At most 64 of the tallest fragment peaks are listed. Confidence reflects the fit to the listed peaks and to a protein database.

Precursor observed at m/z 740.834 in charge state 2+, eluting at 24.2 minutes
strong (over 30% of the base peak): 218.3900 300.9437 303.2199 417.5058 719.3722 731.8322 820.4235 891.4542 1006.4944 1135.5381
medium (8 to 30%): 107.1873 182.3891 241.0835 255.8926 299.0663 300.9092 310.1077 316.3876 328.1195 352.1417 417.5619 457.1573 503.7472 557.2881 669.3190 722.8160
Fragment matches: 303.2199 y2 | 719.3722 y6 | 820.4235 y7 | 891.4542 y8 | 1006.4944 y9 | 503.7472 y9(2+) | 1135.5381 y10 | 328.1195 b3-H2O | 457.1573 b4-H2O | 731.8322 precursor-H2O(2+)
Hits:
  ESEEDATSEAEKR (99%)
Modified residues: none
Theoretical neutral mass: 1479.6325 Da
Bonds covered: 6 of 12
Source protein: Ribonuclease Y (rny, A0AB35FX95)
Location: 175-187
Organism: Leuconostoc gelidum
Order not fixed by the main ion series: E1-E3, S8-E11, K12-R13

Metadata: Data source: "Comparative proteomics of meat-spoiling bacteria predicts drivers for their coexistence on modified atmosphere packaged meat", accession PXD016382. Sample conditions: material: bacterial cells; medium: meat simulation medium; time: exponential growth phase. Enzymatic digestion was performed using trypsin. Acquired on Q Exactive HF-X with HCD.